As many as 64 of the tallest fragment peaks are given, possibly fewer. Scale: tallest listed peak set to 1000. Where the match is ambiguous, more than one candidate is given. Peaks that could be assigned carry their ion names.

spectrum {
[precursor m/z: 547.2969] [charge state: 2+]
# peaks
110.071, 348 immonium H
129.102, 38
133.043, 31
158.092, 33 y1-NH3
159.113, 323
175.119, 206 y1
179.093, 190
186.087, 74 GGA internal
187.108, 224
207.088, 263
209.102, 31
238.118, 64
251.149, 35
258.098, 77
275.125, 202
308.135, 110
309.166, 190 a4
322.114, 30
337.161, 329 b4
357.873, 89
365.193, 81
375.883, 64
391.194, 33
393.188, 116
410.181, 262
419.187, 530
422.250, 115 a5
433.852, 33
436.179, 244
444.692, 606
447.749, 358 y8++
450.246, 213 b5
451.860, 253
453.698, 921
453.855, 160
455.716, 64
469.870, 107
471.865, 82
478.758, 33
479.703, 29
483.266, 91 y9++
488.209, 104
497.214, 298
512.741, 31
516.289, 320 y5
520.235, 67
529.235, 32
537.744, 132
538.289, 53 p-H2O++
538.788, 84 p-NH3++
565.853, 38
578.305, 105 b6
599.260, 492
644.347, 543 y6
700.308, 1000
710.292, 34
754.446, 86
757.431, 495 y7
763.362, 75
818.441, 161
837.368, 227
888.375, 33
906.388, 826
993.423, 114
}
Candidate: AGAHLQGGAK(+27.99)R
Est. probability: 0.90
Mods: formylation on K10 | Theoretical neutral mass: 1092.5788 Da | Precursor error: +0.4 ppm | Explained intensity: 28% | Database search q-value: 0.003 | Residues whose order the peaks leave open: A1-G2, G7-K10

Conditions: The material is from Homo sapiens. The sample: material: laser-microdissected glomeruli from FFPE kidney allograft biopsy. The proteins underwent trypsin digestion. MS instrument: Orbitrap Fusion Lumos.